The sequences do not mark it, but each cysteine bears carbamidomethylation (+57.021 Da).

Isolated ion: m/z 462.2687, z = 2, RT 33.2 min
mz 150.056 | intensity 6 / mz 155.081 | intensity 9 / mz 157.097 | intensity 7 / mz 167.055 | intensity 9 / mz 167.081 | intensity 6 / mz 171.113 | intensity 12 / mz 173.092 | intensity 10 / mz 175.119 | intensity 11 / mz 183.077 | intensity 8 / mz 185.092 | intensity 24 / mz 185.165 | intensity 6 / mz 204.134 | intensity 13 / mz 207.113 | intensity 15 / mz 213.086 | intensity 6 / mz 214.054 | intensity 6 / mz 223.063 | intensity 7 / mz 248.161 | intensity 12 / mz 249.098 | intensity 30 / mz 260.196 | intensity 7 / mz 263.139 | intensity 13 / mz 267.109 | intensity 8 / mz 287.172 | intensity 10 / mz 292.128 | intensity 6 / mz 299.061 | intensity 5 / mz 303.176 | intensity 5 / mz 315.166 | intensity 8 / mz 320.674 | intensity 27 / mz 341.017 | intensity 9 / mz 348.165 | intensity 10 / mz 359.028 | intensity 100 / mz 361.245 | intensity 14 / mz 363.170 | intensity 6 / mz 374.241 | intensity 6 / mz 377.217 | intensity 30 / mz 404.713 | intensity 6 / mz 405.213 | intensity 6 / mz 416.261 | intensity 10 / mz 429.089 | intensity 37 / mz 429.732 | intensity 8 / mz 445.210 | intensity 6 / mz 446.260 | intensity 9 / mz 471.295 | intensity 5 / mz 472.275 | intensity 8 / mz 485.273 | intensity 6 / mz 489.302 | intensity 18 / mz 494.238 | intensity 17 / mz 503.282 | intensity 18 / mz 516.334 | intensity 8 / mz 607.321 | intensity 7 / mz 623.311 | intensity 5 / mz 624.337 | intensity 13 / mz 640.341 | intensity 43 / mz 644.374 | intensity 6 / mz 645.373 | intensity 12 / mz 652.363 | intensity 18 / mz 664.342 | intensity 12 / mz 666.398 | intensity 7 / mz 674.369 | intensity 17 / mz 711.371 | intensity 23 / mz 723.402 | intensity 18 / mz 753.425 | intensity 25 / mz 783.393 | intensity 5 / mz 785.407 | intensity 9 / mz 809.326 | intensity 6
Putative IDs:
* GIIHENLK, confident
PTMs: none
Molecular formula: C41H70N12O12
Calculated monoisotopic mass: 922.5236 Da
Share of listed intensity explained: 25%
Protein: Glycerol-3-phosphate dehydrogenase [NAD(P)+] (gpsA, O67555)
Order not shown by the fragments: G1-I2, L7-K8
Annotation:
- y2, 260.196
- y3, 374.241
- y4, 503.282
- y5, 640.341
- y5++, 320.674
- y6, 753.425
- y6++, 377.217
- b2, 171.113
- b6, 664.342
- y4-H2O, 485.273
- y5-NH3, 623.311
- int IHEN, 494.238

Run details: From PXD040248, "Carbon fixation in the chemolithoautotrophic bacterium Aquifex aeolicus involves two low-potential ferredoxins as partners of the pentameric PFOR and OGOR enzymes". Derived from Aquifex aeolicus. Sample conditions: strain: VF5; material: cells; medium: SME mineral medium with thiosulfate under H2/CO2; time: late exponential phase; extract: total protein extract (5% SDS), S-Trap digestion. The digesting enzyme was trypsin. Acquisition: HCD on Q Exactive.